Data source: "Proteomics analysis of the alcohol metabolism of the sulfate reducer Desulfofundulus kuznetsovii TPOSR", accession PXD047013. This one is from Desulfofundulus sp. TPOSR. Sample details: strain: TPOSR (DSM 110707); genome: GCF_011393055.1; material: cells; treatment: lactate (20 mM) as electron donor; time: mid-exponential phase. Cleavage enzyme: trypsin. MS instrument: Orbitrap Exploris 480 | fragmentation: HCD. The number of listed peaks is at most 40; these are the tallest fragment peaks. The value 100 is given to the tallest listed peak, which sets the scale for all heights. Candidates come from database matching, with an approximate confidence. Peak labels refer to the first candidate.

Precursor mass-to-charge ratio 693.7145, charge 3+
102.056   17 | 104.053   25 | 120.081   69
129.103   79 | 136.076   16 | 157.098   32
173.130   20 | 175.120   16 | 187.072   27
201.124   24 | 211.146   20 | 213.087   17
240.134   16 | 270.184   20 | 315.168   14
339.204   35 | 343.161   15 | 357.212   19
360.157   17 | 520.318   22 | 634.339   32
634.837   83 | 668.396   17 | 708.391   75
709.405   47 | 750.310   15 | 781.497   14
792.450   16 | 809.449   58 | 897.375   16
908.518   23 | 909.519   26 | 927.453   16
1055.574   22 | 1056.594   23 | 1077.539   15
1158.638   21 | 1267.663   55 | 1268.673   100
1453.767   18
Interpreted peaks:
175.120 → y1 +R
708.391 → y5
809.449 → y6 +T
908.518 → y7 +V
1055.574 → y8 +F
1267.663 → y10 +PD
634.339 → y10(2+)
157.098 → b2 +GV
270.184 → b3 +I
357.212 → b4 +S
909.519 → b10
339.204 → b4-H2O
129.103 → a2
173.130 → int IS-CO
187.072 → int GE
201.124 → int IS
213.087 → int PD
343.161 → int GVGE
360.157 → int PDF
102.056 → immonium E
120.081 → immonium F
Putative peptide: GVISLGVGEPDFVTPWHIR
Match confidence: very likely, 90%
Modified residues: none
Elemental formula: C97H147N25O26
Mass error: +12.9 ppm
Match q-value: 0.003
Neutral mass: 2078.122 Da
Order not shown by the fragments: G1-V2, L5-E9, P15-I18